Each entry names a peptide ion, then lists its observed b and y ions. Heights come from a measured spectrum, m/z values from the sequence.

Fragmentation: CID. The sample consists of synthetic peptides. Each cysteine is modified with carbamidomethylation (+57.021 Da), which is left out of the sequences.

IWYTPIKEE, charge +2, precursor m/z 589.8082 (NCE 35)
<peaks>
277.103 (rel. int. 2) "y2"
300.171 (rel. int. 57) "b2"
405.198 (rel. int. 12) "y3"
451.760 (rel. int. 2) "b7²⁺"
463.234 (rel. int. 16) "b3"
516.282 (rel. int. 7) "b8²⁺"
518.282 (rel. int. 4) "y4"
533.266 (rel. int. 4) "y8²⁺"
564.282 (rel. int. 25) "b4"
615.335 (rel. int. 59) "y5"
661.334 (rel. int. 7) "b5"
716.383 (rel. int. 37) "y6"
774.419 (rel. int. 9) "b6"
879.446 (rel. int. 100) "y7"
902.513 (rel. int. 6) "b7"
1031.556 (rel. int. 9) "b8"
1065.525 (rel. int. 3) "y8"
</peaks>

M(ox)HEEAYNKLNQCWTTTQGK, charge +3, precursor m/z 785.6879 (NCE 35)
<peaks>
285.102 (rel. int. 15) "b2"
332.193 (rel. int. 8) "y3"
389.147 (rel. int. 1) "b6²⁺"
411.211 (rel. int. 1) "y7²⁺"
414.144 (rel. int. 12) "b3"
433.241 (rel. int. 6) "y4"
446.169 (rel. int. 1) "b7²⁺"
491.227 (rel. int. 2) "y8²⁺"
510.216 (rel. int. 2) "b8²⁺"
534.288 (rel. int. 11) "y5"
543.187 (rel. int. 9) "b4"
555.256 (rel. int. 4) "y9²⁺"
566.758 (rel. int. 4) "b9²⁺"
612.277 (rel. int. 5) "y10²⁺"
614.224 (rel. int. 13) "b5"
623.780 (rel. int. 5) "b10²⁺"
635.336 (rel. int. 20) "y6"
668.819 (rel. int. 4) "y11²⁺"
687.809 (rel. int. 6) "b11²⁺"
732.867 (rel. int. 9) "y12²⁺"
767.824 (rel. int. 69) "b12²⁺"
777.287 (rel. int. 12) "b6"
789.888 (rel. int. 2) "y13²⁺"
821.415 (rel. int. 18) "y7"
860.864 (rel. int. 7) "b13²⁺"
871.420 (rel. int. 19) "y14²⁺"
891.330 (rel. int. 9) "b7"
906.939 (rel. int. 32) "y15²⁺"
911.388 (rel. int. 3) "b14²⁺"
961.912 (rel. int. 4) "b15²⁺"
971.460 (rel. int. 28) "y16²⁺"
981.446 (rel. int. 21) "y8"
1019.425 (rel. int. 6) "b8"
1035.981 (rel. int. 100) "y17²⁺"
1076.465 (rel. int. 4) "b17²⁺"
1104.975 (rel. int. 10) "b18²⁺"
1109.504 (rel. int. 8) "y9"
1132.509 (rel. int. 2) "b9"
1223.547 (rel. int. 23) "y10"
1246.552 (rel. int. 2) "b10"
1336.631 (rel. int. 11) "y11"
1374.611 (rel. int. 2) "b11"
</peaks>

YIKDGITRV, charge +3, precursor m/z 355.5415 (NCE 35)
<peaks>
188.121 (rel. int. 5) "y3²⁺"
244.663 (rel. int. 3) "y4²⁺"
260.642 (rel. int. 2) "b4²⁺"
274.187 (rel. int. 4) "y2"
277.155 (rel. int. 13) "b2"
289.153 (rel. int. 2) "b5²⁺"
345.695 (rel. int. 17) "b6²⁺"
375.235 (rel. int. 100) "y3"
394.735 (rel. int. 78) "y7²⁺"
396.219 (rel. int. 1) "b7²⁺"
451.277 (rel. int. 68) "y8²⁺"
474.269 (rel. int. 3) "b8²⁺"
488.319 (rel. int. 2) "y4"
520.277 (rel. int. 1) "b4"
545.341 (rel. int. 3) "y5"
577.298 (rel. int. 6) "b5"
660.367 (rel. int. 4) "y6"
690.382 (rel. int. 1) "b6"
</peaks>

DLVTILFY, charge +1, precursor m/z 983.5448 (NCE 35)
<peaks>
328.187 (rel. int. 3) "b3"
329.150 (rel. int. 2) "y2"
429.234 (rel. int. 3) "b4"
442.234 (rel. int. 1) "y3"
542.318 (rel. int. 16) "b5"
555.318 (rel. int. 3) "y4"
655.403 (rel. int. 47) "b6"
656.365 (rel. int. 8) "y5"
755.434 (rel. int. 2) "y6"
802.471 (rel. int. 100) "b7"
</peaks>

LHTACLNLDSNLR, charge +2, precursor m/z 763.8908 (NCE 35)
<peaks>
251.150 (rel. int. 32) "b2"
352.198 (rel. int. 9) "b3"
405.700 (rel. int. 6) "b7²⁺"
489.278 (rel. int. 29) "y4"
583.266 (rel. int. 6) "b5"
604.305 (rel. int. 15) "y5"
696.350 (rel. int. 12) "b6"
707.349 (rel. int. 32) "y12²⁺"
717.389 (rel. int. 12) "y6"
810.393 (rel. int. 3) "b7"
831.432 (rel. int. 26) "y7"
923.477 (rel. int. 12) "b8"
944.516 (rel. int. 18) "y8"
1038.504 (rel. int. 21) "b9"
1104.547 (rel. int. 29) "y9"
1175.584 (rel. int. 44) "y10"
1276.631 (rel. int. 100) "y11"
1352.663 (rel. int. 3) "b12"
</peaks>

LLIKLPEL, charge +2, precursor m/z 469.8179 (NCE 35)
<peaks>
227.175 (rel. int. 39) "b2"
340.259 (rel. int. 8) "b3"
356.734 (rel. int. 5) "y6²⁺"
358.197 (rel. int. 8) "y3"
404.271 (rel. int. 6) "b7²⁺"
413.276 (rel. int. 4) "y7²⁺"
581.438 (rel. int. 11) "b5"
599.376 (rel. int. 11) "y5"
678.491 (rel. int. 1) "b6"
712.460 (rel. int. 100) "y6"
807.534 (rel. int. 22) "b7"
825.544 (rel. int. 2) "y7"
</peaks>

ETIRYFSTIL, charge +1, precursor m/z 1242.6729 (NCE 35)
<peaks>
500.283 (rel. int. 12) "b4"
663.346 (rel. int. 12) "b5"
810.414 (rel. int. 10) "b6"
897.446 (rel. int. 9) "b7"
899.499 (rel. int. 7) "y7"
998.494 (rel. int. 27) "b8"
1012.583 (rel. int. 13) "y8"
1111.578 (rel. int. 72) "b9"
1113.630 (rel. int. 100) "y9"
</peaks>

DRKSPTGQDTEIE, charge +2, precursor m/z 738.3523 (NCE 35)
<peaks>
261.145 (rel. int. 8) "y2"
272.135 (rel. int. 4) "b2"
400.230 (rel. int. 9) "b3"
435.725 (rel. int. 5) "b8²⁺"
487.262 (rel. int. 8) "b4"
491.235 (rel. int. 10) "y4"
493.239 (rel. int. 14) "b9²⁺"
543.762 (rel. int. 4) "b10²⁺"
584.315 (rel. int. 3) "b5"
606.262 (rel. int. 1) "y5"
608.284 (rel. int. 69) "b11²⁺"
664.826 (rel. int. 100) "b12²⁺"
680.839 (rel. int. 82) "y12²⁺"
685.363 (rel. int. 9) "b6"
742.384 (rel. int. 3) "b7"
791.342 (rel. int. 2) "y7"
870.443 (rel. int. 25) "b8"
985.470 (rel. int. 53) "b9"
989.442 (rel. int. 18) "y9"
1076.474 (rel. int. 6) "y10"
1086.517 (rel. int. 4) "b10"
1204.569 (rel. int. 3) "y11"
1215.560 (rel. int. 14) "b11"
1328.644 (rel. int. 1) "b12"
</peaks>

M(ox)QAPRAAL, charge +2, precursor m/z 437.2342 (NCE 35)
<peaks>
203.139 (rel. int. 2) "y2"
276.101 (rel. int. 39) "b2"
299.687 (rel. int. 2) "y6²⁺"
336.168 (rel. int. 3) "b6²⁺"
347.138 (rel. int. 52) "b3"
363.716 (rel. int. 3) "y7²⁺"
371.687 (rel. int. 49) "b7²⁺"
430.277 (rel. int. 18) "y4"
527.330 (rel. int. 100) "y5"
598.367 (rel. int. 71) "y6"
600.292 (rel. int. 1) "b5"
671.329 (rel. int. 3) "b6"
726.426 (rel. int. 5) "y7"
742.366 (rel. int. 12) "b7"
</peaks>

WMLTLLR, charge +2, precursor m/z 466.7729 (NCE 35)
<peaks>
175.119 (rel. int. 3) "y1"
288.203 (rel. int. 4) "y2"
318.127 (rel. int. 29) "b2"
401.287 (rel. int. 6) "y3"
431.211 (rel. int. 8) "b3"
502.335 (rel. int. 22) "y4"
532.259 (rel. int. 1) "b4"
615.419 (rel. int. 100) "y5"
746.459 (rel. int. 8) "y6"
</peaks>